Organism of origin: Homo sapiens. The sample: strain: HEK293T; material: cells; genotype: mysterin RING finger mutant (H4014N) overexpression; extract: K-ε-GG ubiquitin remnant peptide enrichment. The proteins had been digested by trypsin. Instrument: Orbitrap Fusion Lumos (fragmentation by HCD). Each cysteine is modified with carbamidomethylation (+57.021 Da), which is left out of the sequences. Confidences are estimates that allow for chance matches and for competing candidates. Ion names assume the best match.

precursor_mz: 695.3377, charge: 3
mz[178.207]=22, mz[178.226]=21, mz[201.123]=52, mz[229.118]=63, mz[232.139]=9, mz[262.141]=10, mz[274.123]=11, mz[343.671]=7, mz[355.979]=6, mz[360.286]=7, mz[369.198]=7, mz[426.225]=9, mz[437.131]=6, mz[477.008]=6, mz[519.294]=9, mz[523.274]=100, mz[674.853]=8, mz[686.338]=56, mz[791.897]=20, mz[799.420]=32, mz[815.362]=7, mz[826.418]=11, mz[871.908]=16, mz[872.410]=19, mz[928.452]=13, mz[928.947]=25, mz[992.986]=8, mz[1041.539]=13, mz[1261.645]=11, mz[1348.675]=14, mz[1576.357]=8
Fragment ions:
201.12,a2
229.12,b2
232.14,y2
262.14,y5 2+
274.12,LC internal
343.67,y6 2+
369.20,y3
426.23,y4
519.29,YK(+114.04)I internal
523.27,y5
674.85,y11 2+
686.34,y6
791.90,y13 2+
799.42,y7
871.91,y14 2+
872.41,y14 2+ iso1
928.45,y15 2+
928.95,y15 2+ iso1
992.99,y16 2+
1261.65,y10
1348.68,y11
Putative peptide: VELCSFSGYK(+114.04)IYPGHGR
Confidence: very strong
Chemical formula: C93H138N26O27S; Explained intensity: 82%; Bonds covered: 12 of 16; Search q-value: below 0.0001; Precursor neutral mass: 2082.991 Da; Order taken from the database: S5-F6, G8-K10, G16-R17